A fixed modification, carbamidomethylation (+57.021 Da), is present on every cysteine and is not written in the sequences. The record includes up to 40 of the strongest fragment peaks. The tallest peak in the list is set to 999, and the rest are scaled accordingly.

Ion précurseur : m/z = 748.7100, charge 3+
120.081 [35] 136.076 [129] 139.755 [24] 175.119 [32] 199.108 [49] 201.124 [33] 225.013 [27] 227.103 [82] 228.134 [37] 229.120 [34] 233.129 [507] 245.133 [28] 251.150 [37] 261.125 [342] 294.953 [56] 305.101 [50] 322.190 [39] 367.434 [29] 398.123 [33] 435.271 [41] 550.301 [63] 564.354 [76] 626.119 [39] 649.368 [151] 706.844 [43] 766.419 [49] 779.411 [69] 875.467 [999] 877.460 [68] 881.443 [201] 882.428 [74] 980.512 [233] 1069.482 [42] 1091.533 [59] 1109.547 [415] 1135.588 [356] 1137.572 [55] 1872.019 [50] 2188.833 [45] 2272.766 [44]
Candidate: LHSLLSDDVEPYPEVDIFR - 0.99
Modified residues: none
Elemental formula: C102H154N24O33
Mass error: -1.3 ppm
Protein's organism: Homo sapiens
Neutral mass: 2243.108 Da
Fragment assignments:
ion	m/z
F immonium	120.08
Y immonium	136.08
y1	175.12
internal-EP-CO	199.11
internal-SL	201.12
internal-EP	227.10
internal-VE	229.12
internal-PY-CO	233.13
b2	251.15
internal-PY	261.13
y2	322.19
y3	435.27
y4	550.30
b5	564.35
y5	649.37
b7	766.42
y7	875.47
b8	881.44
b9	980.51
b10-H2O	1091.53
b10	1109.55
y9	1135.59

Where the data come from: Biological source: Homo sapiens. Peptides were fragmented with HCD.